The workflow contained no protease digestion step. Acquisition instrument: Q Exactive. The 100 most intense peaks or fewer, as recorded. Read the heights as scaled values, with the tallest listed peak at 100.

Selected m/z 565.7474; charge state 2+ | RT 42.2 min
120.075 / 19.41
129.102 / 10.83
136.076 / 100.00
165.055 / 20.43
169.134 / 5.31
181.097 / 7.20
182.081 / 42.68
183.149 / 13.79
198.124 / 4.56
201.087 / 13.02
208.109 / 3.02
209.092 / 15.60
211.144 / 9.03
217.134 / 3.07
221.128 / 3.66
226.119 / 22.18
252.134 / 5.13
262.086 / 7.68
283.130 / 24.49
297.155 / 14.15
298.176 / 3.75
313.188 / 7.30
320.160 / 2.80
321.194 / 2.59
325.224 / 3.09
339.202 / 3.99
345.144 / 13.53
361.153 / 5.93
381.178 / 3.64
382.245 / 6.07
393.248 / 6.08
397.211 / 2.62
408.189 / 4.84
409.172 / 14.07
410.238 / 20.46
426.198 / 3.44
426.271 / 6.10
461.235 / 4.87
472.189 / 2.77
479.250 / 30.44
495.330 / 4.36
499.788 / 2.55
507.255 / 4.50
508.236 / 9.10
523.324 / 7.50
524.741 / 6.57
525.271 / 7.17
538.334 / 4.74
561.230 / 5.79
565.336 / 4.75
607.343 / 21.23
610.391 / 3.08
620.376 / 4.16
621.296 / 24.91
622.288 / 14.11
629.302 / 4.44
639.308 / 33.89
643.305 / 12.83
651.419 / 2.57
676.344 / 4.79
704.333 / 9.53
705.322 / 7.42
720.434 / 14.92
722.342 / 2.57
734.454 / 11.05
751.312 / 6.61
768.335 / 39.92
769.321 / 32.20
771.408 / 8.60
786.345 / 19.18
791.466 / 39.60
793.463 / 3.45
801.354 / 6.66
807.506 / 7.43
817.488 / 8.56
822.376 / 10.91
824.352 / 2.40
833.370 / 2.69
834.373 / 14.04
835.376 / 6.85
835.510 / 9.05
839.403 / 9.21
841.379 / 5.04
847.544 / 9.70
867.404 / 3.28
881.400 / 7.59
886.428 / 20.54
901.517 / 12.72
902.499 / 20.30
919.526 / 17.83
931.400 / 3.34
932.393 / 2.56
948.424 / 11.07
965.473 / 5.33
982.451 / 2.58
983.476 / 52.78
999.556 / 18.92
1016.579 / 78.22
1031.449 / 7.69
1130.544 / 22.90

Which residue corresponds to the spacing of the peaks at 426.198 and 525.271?
Observed difference: 99.073. Matching residue: valine (V). Residue mass: 99.068.

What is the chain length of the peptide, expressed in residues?
Residues: 9.

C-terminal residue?
Tyrosine, symbol Y.

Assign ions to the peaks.
immonium Y 136.076; y(1) 182.081; a(2) 198.124; b(2)-H2O 208.109; b(2)-NH3 209.092; b(2) 226.119; b(3) 297.155; y(2) 345.144; int(VNM(ox)) 361.153; int(PAEV) 397.211; b(4)-H2O 408.189; b(4)-NH3 409.172; b(4) 426.198; b(5)-H2O 507.255; b(5)-NH3 508.236; b(5) 525.271; b(6)-H2O 621.296; b(6)-NH3 622.288; b(6) 639.308; b(7)-CH4SO 722.342; b(7)-H2O 768.335; b(7)-NH3 769.321; b(7) 786.345; b(8)-H2O 931.400

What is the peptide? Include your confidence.
1. QPAEVNM(ox)YY [99%]
Probably co-isolated: LPQAIKPVTY (2+, m/z 565.34): b(2) 211.144; y(2) 283.130; b(3) 339.202; b(4) 410.238; y(4) 479.250; b(5) 523.324; y(5) 607.343; b(6) 651.419; y(7) 791.466; b(8) 847.544; y(8) 919.526; y(9) 1016.579